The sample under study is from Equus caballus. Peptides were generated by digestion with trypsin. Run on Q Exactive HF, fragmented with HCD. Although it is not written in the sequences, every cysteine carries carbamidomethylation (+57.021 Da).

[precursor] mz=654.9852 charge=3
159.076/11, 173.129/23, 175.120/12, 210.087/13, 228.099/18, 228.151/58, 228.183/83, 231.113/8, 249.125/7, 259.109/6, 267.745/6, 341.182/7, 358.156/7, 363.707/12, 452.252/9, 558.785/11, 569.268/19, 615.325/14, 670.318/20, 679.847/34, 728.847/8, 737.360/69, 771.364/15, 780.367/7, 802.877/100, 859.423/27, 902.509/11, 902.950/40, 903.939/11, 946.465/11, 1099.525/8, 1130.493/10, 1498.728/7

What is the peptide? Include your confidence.
ASSIMDELFQDRFFTR [secure]

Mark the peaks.
159.076 -> b(2), 175.120 -> y(1), 228.099 -> b(3)-H2O, 231.113 -> internal FT-H2O, 249.125 -> internal FT, 341.182 -> b(4)-H2O, 363.707 -> y(5)++, 558.785 -> y(8)++, 615.325 -> y(9)++, 679.847 -> y(10)++, 728.847 -> y(11)-NH3++, 737.360 -> y(11)++, 802.877 -> y(12)++, 859.423 -> y(13)++, 946.465 -> y(15)++, 1099.525 -> y(8)-NH3

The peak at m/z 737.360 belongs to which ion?
The ion y(11)++ gives the peak at m/z 737.360; it corresponds to the last 11 residues (DELFQDRFFTR), charge 2+.

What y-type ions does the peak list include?
y1, y5, y8, y9, y10, y11, y12, y13 and y15.